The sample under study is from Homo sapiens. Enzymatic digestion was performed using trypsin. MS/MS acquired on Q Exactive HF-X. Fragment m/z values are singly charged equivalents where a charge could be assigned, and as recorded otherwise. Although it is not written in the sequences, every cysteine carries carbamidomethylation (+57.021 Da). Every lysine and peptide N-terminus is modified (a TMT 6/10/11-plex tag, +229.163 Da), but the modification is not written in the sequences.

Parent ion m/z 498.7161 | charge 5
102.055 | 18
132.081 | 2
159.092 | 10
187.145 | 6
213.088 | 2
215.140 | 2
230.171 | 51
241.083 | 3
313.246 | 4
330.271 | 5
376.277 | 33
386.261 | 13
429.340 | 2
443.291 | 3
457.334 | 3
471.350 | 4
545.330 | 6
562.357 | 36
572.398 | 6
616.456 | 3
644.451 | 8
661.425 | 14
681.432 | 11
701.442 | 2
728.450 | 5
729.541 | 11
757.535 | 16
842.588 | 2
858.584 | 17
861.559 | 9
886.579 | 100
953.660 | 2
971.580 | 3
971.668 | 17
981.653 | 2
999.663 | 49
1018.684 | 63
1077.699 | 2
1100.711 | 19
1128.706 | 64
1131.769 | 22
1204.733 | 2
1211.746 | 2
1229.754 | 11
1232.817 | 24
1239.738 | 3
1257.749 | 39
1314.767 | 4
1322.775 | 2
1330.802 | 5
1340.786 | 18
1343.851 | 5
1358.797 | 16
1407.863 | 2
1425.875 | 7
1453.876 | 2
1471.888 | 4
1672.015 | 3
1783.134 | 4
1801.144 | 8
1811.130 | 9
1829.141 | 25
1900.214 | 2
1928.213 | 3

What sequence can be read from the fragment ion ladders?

The precursor ion (m/z 498.7161, charge 5+) has a neutral mass of 2488.544 Da.

y ions, from the C-terminus, starting at water plus a proton (19.018):
y1 376.277: +357.259 = K(+229.16)
y2 562.357: +186.080 = W
y3 661.425: +99.068 = V
y4 1018.684: +357.259 = K(+229.16)
y5 1131.769: +113.085 = L/I
y6 1232.817: +101.048 = T
The last y ion falls 1256.73 short of MH+, which corresponds to an open gap

b series read N-terminus first; origin at a proton (1.007):
b2 644.451: +643.444 = possibly G + K(+229.16), after taking off the terminal +229.16 (order not shown)
b3 757.535: +113.084 = L/I
b4 886.579: +129.044 = E
b5 999.663: +113.084 = L/I
b6 1128.706: +129.043 = E
b7 1257.749: +129.043 = E
b8 1358.797: +101.048 = T
b9 1471.888: +113.091 = L/I
b10 1829.141: +357.253 = K(+229.16)
b11 1928.213: +99.072 = V
End of the b ladder to MH+ - H2O: 543.33 = possibly K(+229.16) + W (order not shown)

Combined: [643.444 Da]LELEETLKVWK. These steps give only the mass of each gap. L stands for leucine or isoleucine, which have the same mass.

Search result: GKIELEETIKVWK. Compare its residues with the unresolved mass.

Gap 643.444 -> (tmt)-GK(tmt) (643.442)
Whole peptide: calculated 2488.544 Da, measured 2488.544.

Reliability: 99%
Annotation: 376.277 (y1 +K), 562.357 (y2 +W), 661.425 (y3 +V), 1018.684 (y4 +K), 1131.769 (y5 +I), 1232.817 (y6 +T), 681.432 (y7^2 +E), 644.451 (b2 +GK), 757.535 (b3 +I), 886.579 (b4 +E), 999.663 (b5 +L), 1128.706 (b6 +E), 1257.749 (b7 +E), 1358.797 (b8 +T), 1471.888 (b9 +I), 1829.141 (b10 +K), 1928.213 (b11 +V), 545.330 (y2-NH3), 1343.851 (y7-H2O), 981.653 (b5-H2O), 1239.738 (b7-H2O), 1340.786 (b8-H2O), 1453.876 (b9-H2O), 1811.130 (b10-H2O), 616.456 (a2), 729.541 (a3), 858.584 (a4), 971.668 (a5), 1100.711 (a6), 1229.754 (a7), 1330.802 (a8), 1801.144 (a10), 1900.214 (a11), 187.145 (int(TI-CO)), 215.140 (int(TI)), 429.340 (int(KV-CO)), 457.334 (int(KV)), 471.350 (int(KI)), 572.398 (int(TIK)), 701.442 (int(ETIK)), 102.055 (imm(E)), 159.092 (imm(W)), 230.171 (whole tag)